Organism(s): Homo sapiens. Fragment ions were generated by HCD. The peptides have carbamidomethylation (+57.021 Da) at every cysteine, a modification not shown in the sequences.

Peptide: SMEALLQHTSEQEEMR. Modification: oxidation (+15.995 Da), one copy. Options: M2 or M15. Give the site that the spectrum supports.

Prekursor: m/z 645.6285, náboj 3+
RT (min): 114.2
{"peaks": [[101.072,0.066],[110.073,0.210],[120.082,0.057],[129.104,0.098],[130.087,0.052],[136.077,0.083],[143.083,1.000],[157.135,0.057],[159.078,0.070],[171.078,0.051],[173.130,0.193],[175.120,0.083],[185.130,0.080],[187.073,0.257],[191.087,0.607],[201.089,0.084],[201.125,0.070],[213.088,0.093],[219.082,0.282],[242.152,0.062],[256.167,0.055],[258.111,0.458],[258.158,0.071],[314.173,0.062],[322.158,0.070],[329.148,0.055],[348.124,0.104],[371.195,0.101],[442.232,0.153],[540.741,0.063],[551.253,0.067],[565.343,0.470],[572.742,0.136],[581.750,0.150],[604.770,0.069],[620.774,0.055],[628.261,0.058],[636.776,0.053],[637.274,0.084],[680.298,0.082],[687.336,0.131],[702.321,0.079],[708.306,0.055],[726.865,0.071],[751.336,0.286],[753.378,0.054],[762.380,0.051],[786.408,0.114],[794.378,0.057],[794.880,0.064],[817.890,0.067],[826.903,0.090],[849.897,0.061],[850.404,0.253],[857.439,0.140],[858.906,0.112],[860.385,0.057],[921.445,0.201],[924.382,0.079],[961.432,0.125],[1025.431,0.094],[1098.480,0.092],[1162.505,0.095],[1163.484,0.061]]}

Judged by b2 at 219.082, y9++ at 581.750 and y14++ at 858.906, the fit is to M15 and not to M2. The site of modification is M15; the peptide is SMEALLQHTSEQEEM(+15.99)R.

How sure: 99%
Fragment ions: 101.072: immonium Q, 110.073: immonium H, 175.120: y1, 191.087: a2, 219.082: b2, 258.158: y2-CH4SO, 314.173: internal-EAL, 322.158: y2, 348.124: b3, 572.742: y9-H2O++, 581.750: y9++, 636.776: y10-H2O++, 702.321: y11++, 708.306: y5, 762.380: y13-CH4SO++, 794.378: y13++, 794.880: y13++ iso1, 826.903: y14-CH4SO++, 849.897: y14-H2O++, 858.906: y14++, 860.385: y7-CH4SO, 924.382: y7, 961.432: y8-CH4SO, 1025.431: y8